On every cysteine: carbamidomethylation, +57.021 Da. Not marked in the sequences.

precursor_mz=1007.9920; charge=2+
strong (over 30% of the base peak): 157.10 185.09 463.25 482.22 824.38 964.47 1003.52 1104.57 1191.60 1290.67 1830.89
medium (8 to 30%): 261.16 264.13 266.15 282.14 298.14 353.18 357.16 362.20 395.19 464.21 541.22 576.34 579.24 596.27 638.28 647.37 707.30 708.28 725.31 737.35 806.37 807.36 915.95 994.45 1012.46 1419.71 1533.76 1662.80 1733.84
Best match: SPPAENEVSTPMQALTTNK [firm, 99%]
Backbone bonds with an ion: 15 of 18
Protein: Interleukin-6 receptor subunit alpha (IL6R, P08887)
Position in protein: 320-338
Order not fixed by the main ion series: P11-Q13, N18-K19
Interpreted peaks: 157.10 -> a2; 185.09 -> b2; 261.16 -> y2; 264.13 -> b3-H2O; 266.15 -> internal-PPA; 282.14 -> b3; 298.14 -> internal-PAE; 353.18 -> b4; 357.16 -> internal-PMQ; 362.20 -> y3; 395.19 -> internal-PPAE; 463.25 -> y4; 482.22 -> b5; 576.34 -> y5; 579.24 -> b6-NH3; 596.27 -> b6; 638.28 -> internal-PPAENE; 647.37 -> y6; 707.30 -> b7-H2O; 708.28 -> b7-NH3; 725.31 -> b7; 806.37 -> b8-H2O; 807.36 -> b8-NH3; 824.38 -> b8; 915.95 -> y17++; 964.47 -> y18++; 994.45 -> b10-H2O; 1003.52 -> y9; 1012.46 -> b10; 1104.57 -> y10; 1191.60 -> y11; 1290.67 -> y12; 1419.71 -> y13; 1533.76 -> y14; 1662.80 -> y15; 1733.84 -> y16; 1830.89 -> y17

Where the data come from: Species of origin: Homo sapiens. The peptides come from proteins digested with trypsin. Peptides were fragmented with HCD.